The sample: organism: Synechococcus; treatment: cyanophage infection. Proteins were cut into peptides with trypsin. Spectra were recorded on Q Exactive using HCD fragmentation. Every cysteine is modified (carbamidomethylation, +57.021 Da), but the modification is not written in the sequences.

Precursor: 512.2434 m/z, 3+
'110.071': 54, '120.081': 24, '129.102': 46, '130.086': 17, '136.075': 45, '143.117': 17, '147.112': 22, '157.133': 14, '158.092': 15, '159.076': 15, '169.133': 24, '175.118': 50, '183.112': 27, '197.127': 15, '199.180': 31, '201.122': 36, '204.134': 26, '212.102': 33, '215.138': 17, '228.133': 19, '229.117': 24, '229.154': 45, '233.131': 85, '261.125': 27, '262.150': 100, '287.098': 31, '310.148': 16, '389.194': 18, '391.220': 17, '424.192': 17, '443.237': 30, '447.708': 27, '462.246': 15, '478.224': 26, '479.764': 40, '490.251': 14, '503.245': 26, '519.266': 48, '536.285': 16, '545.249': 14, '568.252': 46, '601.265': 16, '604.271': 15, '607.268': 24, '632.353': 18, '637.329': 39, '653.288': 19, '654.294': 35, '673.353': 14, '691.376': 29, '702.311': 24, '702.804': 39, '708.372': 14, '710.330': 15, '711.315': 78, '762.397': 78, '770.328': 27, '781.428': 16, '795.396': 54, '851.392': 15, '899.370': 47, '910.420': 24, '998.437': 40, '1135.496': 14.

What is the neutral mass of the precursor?
The calculation (m/z − 1.00728) × 3 returns 1533.708 Da.

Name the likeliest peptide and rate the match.
INTAHVEYETDSR, probability 99%

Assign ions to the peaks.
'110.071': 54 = imm. H, '120.081': 24 = ?, '129.102': 46 = ?, '130.086': 17 = ?, '136.075': 45 = imm. Y, '143.117': 17 = ?, '147.112': 22 = ?, '157.133': 14 = ?, '158.092': 15 = y1-NH3, '159.076': 15 = ?, '169.133': 24 = ?, '175.118': 50 = y1, '183.112': 27 = ?, '197.127': 15 = ?, '199.180': 31 = ?, '201.122': 36 = ?, '204.134': 26 = ?, '212.102': 33 = ?, '215.138': 17 = ?, '228.133': 19 = b2, '229.117': 24 = ?, '229.154': 45 = ?, '233.131': 85 = ?, '261.125': 27 = ?, '262.150': 100 = y2, '287.098': 31 = ?, '310.148': 16 = internal TAH, '389.194': 18 = ?, '391.220': 17 = ?, '424.192': 17 = internal NTAH, '443.237': 30 = ?, '447.708': 27 = ?, '462.246': 15 = ?, '478.224': 26 = y4, '479.764': 40 = ?, '490.251': 14 = ?, '503.245': 26 = ?, '519.266': 48 = b5-H2O, '536.285': 16 = ?, '545.249': 14 = ?, '568.252': 46 = y9++, '601.265': 16 = ?, '604.271': 15 = ?, '607.268': 24 = y5, '632.353': 18 = ?, '637.329': 39 = ?, '653.288': 19 = ?, '654.294': 35 = y11++, '673.353': 14 = ?, '691.376': 29 = ?, '702.311': 24 = y12-H2O++, '702.804': 39 = y12-NH3++, '708.372': 14 = ?, '710.330': 15 = ?, '711.315': 78 = y12++, '762.397': 78 = ?, '770.328': 27 = y6, '781.428': 16 = ?, '795.396': 54 = ?, '851.392': 15 = ?, '899.370': 47 = y7, '910.420': 24 = ?, '998.437': 40 = y8, '1135.496': 14 = y9.

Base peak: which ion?
The peak at m/z 262.150 is assigned to y2, which represents the last 2 residues (SR), charge 1+.